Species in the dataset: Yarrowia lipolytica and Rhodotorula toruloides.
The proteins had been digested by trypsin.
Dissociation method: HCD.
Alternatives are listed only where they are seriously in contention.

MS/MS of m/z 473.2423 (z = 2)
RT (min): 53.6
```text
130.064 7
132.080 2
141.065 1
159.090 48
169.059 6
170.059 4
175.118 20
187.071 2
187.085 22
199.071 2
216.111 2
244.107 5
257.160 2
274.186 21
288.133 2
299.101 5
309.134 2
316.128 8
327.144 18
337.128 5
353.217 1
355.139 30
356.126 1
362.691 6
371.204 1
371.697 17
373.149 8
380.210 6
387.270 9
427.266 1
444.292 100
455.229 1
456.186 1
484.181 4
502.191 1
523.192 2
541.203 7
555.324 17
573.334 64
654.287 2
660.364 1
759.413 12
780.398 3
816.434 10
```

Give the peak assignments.
159.090 -> Imm-W; 169.059 -> b2-18; 175.118 -> y1; 187.071 -> b2; 216.111 -> GW-28 internal; 244.107 -> GW internal; 257.160 -> y2-17; 274.186 -> y2; 288.133 -> WE-28 internal; 316.128 -> WE internal; 355.139 -> b3-18; 371.204 -> y6-18^2; 371.697 -> y6-17^2; 373.149 -> b3; 380.210 -> y6^2; 387.270 -> y3; 427.266 -> y4-17; 444.292 -> y4; 484.181 -> b4-18; 502.191 -> b4; 541.203 -> b5-18; 555.324 -> y5-18; 573.334 -> y5; 654.287 -> b6-18; 759.413 -> y6; 816.434 -> y7

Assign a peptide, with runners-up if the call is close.
EGWEGLVR [secure]

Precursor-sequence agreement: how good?
Compared with the calculated m/z (473.2431), the error amounts to -1.6 ppm.

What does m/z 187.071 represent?
Ion: b2. m/z: 187.071. Corresponds to the first 2 residues (EG), charge 1+.